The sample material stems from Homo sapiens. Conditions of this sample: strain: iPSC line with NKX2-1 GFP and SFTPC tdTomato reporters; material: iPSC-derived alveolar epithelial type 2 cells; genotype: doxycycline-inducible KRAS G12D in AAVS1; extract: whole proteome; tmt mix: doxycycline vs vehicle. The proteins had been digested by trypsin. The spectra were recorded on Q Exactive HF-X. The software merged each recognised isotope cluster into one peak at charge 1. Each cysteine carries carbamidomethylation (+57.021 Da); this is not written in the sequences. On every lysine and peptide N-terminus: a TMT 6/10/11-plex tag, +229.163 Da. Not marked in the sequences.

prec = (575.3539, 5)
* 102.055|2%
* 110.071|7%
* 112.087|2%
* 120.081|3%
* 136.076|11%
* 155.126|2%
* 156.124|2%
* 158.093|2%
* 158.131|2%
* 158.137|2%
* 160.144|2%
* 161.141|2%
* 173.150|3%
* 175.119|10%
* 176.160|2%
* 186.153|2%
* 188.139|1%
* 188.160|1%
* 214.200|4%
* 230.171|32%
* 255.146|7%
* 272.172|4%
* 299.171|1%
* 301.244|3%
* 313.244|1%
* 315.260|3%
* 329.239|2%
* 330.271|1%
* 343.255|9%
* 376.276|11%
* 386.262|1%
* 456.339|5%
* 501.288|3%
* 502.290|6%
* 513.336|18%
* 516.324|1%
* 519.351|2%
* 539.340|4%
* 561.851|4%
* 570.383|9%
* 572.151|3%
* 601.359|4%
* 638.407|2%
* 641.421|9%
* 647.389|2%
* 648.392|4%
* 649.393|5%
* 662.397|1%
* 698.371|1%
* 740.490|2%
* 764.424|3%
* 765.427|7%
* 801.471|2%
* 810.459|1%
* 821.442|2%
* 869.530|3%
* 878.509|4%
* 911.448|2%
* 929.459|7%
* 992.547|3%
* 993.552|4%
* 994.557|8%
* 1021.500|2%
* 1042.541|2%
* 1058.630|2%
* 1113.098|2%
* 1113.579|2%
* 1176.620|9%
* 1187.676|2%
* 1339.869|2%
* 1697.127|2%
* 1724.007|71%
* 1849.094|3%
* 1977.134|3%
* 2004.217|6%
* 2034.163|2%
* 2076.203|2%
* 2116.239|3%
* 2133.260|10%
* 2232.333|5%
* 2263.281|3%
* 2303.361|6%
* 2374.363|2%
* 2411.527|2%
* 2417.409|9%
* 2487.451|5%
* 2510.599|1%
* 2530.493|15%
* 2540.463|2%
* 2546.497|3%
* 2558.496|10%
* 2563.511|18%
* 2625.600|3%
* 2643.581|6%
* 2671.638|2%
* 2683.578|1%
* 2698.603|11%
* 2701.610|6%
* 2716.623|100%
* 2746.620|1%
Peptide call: LINAVELKKPQCKVCR - 99%
Formula: C116[13C]16H230N30[15N]4O31S2 | Calculated monoisotopic mass: 2871.7326 Da | Mass error: +0.2 ppm | Matched intensity: 26% | Bond coverage: 9 of 15 | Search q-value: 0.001 | Taxon: Homo sapiens | Residues the ladder does not order: L7-K8, P10-C15
Interpreted peaks: immonium E (102.06); immonium R-NH3 (112.09); y1-NH3 (158.09); y1 (175.12); tag ion (230.17); INA internal (299.17); a1 (315.26); b1 (343.26); b2 (456.34); b3 (570.38); b4 (641.42); b5 (740.49); b6 (869.53); y11-NH3++ (1058.63); y7 (1176.62); b8 (1339.87); b9 (1697.13); y10 (2004.22); y11-NH3 (2116.24); y11 (2133.26); y12 (2232.33); y13 (2303.36); y14 (2417.41); y15 (2530.49)